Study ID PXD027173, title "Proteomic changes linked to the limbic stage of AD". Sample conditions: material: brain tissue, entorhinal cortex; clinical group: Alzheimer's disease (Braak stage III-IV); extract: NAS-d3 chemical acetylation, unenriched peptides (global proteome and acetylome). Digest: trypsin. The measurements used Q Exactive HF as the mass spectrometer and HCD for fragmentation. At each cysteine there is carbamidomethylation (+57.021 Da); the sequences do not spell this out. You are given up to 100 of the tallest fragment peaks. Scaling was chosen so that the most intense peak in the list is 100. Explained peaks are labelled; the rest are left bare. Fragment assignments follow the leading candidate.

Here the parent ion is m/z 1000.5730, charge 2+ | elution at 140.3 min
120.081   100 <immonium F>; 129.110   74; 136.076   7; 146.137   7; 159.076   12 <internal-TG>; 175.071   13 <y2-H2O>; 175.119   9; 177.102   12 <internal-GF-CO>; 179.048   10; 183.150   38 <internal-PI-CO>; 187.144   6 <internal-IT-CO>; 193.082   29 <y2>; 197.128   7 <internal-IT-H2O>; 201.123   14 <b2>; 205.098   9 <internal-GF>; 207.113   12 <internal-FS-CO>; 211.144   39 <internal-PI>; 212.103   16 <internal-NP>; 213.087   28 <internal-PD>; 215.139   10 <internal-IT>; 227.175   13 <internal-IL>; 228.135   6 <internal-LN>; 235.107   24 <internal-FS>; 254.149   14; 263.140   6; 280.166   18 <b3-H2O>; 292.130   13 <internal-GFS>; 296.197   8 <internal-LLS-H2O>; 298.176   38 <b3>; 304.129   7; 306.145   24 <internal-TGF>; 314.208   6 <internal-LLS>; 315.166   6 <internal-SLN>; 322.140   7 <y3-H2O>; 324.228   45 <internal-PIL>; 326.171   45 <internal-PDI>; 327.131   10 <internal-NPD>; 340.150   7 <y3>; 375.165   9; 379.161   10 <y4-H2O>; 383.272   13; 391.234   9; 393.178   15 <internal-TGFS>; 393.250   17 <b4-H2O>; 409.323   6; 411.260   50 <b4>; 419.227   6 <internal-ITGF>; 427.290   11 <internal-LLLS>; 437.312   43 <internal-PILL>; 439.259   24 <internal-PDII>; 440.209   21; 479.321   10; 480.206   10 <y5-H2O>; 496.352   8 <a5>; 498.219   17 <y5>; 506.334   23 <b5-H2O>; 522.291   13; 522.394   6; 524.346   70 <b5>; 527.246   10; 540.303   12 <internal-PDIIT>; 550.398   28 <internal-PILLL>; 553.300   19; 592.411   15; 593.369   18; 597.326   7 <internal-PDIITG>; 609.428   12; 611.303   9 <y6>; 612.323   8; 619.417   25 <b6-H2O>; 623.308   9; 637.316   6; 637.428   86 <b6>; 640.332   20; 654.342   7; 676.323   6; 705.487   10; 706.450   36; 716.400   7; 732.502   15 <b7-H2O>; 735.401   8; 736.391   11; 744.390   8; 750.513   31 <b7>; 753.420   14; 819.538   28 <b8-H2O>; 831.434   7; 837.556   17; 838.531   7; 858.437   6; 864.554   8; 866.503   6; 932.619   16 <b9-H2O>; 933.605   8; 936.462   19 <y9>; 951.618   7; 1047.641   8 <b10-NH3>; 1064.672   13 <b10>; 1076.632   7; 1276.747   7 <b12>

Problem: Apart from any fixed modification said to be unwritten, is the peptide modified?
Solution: None to report.

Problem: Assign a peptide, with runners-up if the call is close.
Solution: LSPILLLSLNPDIITGFSS
Estimated confidence: 99%

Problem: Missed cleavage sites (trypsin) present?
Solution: None.